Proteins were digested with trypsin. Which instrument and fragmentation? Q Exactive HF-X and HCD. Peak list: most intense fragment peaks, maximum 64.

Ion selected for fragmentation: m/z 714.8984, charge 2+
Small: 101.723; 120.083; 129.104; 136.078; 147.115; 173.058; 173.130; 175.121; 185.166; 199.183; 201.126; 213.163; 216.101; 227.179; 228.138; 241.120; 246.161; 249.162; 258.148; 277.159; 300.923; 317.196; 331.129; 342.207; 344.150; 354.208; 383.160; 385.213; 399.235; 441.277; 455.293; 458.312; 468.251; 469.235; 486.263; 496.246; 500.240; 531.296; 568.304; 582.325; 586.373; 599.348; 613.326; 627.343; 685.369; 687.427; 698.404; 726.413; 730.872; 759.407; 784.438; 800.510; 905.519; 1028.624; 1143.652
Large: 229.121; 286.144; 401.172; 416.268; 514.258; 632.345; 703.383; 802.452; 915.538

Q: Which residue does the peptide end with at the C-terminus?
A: Arginine (R)

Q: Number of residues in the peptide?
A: A total of 14 residues.

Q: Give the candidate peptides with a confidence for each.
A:
- GDLDILVATDVAAR	confident

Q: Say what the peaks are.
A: 173.058 is b(2), 175.121 is y(1), 185.166 is internal-LV-CO, 199.183 is internal-IL-CO, 201.126 is internal-DL-CO, 213.163 is internal-LV, 227.179 is internal-IL, 229.121 is internal-DL, 246.161 is y(2), 258.148 is a(3), 286.144 is b(3), 317.196 is y(3), 342.207 is internal-LDI, 344.150 is internal-DLD, 383.160 is b(4)-H2O, 401.172 is b(4), 416.268 is y(4), 441.277 is internal-DILV, 455.293 is internal-LDIL, 486.263 is a(5), 496.246 is b(5)-H2O, 514.258 is b(5), 531.296 is y(5), 599.348 is a(6), 627.343 is b(6), 632.345 is y(6), 685.369 is y(7)-H2O, 703.383 is y(7), 726.413 is b(7), 784.438 is y(8)-H2O, 802.452 is y(8), 915.538 is y(9), 1028.624 is y(10), 1143.652 is y(11)

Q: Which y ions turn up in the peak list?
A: y1, y2, y3, y4, y5, y6, y7, y8, y9, y10 and y11.

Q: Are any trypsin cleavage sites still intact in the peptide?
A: Missed cleavages: none.

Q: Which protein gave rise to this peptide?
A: DEAD-box ATP-dependent RNA helicase CshA (cshA, A0AAW8RAM1, Carnobacterium divergens), residues 293 to 306 (other genes whose proteins hold it: 1).

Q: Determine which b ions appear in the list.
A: b2, b3, b4, b5, b6 and b7.